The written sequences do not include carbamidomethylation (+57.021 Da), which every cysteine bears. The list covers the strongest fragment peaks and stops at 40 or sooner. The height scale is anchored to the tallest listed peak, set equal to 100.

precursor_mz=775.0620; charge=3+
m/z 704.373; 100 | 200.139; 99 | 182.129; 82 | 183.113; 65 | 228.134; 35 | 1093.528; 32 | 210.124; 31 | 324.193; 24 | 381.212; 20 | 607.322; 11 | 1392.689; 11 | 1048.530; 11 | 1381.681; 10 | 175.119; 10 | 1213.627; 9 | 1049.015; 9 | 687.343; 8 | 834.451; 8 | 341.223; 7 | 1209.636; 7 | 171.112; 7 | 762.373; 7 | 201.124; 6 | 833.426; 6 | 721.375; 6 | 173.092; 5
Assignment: QVLGATFVREEPYEPPTRFS - 0.90
Modified residues: none
Molecular formula: C106H159N27O32
Monoisotopic mass: 2322.1644 Da
Precursor error: -0.1 ppm
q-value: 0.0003
Precursor neutral mass: 2322.164 Da
Matched peaks:
m/z 704.373; 100 = y6 | 200.139; 99 = a2 | 182.129; 82 = unassigned | 183.113; 65 = unassigned | 228.134; 35 = b2 | 1093.528; 32 = y9 | 210.124; 31 = b2-H2O | 324.193; 24 = b3-NH3 | 381.212; 20 = b4-NH3 | 607.322; 11 = y5 | 1392.689; 11 = unassigned | 1048.530; 11 = y18^2 | 1381.681; 10 = unassigned | 175.119; 10 = unassigned | 1213.627; 9 = b11-NH3 | 1049.015; 9 = unassigned | 687.343; 8 = y6-NH3 | 834.451; 8 = unassigned | 341.223; 7 = b3 | 1209.636; 7 = unassigned | 171.112; 7 = internal LG | 762.373; 7 = unassigned | 201.124; 6 = unassigned | 833.426; 6 = y7 | 721.375; 6 = unassigned | 173.092; 5 = internal AT

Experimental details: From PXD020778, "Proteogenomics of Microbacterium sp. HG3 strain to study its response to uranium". The biological material was derived from Microbacterium sp. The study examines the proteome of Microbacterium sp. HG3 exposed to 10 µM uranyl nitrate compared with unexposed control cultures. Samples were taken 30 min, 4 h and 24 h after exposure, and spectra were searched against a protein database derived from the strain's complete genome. Experimental condition: strain: HG3. The peptides result from digestion with trypsin. Note that the instrument was Q Exactive HF.